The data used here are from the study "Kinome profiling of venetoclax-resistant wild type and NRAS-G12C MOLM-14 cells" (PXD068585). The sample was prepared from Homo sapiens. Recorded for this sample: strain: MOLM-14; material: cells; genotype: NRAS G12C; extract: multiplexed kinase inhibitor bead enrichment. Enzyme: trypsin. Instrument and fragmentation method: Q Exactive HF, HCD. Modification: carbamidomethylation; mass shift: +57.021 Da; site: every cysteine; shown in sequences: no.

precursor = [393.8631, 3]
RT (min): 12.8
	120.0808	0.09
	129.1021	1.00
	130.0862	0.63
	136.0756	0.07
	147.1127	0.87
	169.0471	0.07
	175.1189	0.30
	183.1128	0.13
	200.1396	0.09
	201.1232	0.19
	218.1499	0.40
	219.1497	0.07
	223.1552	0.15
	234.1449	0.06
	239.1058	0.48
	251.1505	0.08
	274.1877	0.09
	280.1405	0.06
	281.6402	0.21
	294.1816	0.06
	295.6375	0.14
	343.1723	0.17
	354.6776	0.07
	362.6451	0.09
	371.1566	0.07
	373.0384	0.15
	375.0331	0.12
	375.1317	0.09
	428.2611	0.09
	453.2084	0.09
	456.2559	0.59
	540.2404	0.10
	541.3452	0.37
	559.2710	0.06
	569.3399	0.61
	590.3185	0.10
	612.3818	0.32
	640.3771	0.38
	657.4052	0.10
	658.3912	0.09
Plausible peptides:
#1 HIDSHLENSK [0.99]
Molecular formula: C49H78N16O18 | Calculated monoisotopic mass: 1178.5680 Da | Error: -0.4 ppm | Matched intensity: 37% | Cleavages seen: 5 of 9 | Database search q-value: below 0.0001 | From protein: TANK-binding kinase 1-binding protein 1 (TBKBP1, A7MCY6) | Position in protein: 605-614 | Protein's organism: Homo sapiens | Residues whose order the peaks leave open: H1-I2, D3-S4, L6-N8
Peak annotations:
ion	m/z
y1-H2O	129.1021
y1	147.1127
y1-NH3	130.0862
b6-H2O++	343.1723
a2	223.1552
b5++	295.6375
y5	590.3185
b4	453.2084
b2	251.1505
y2	234.1449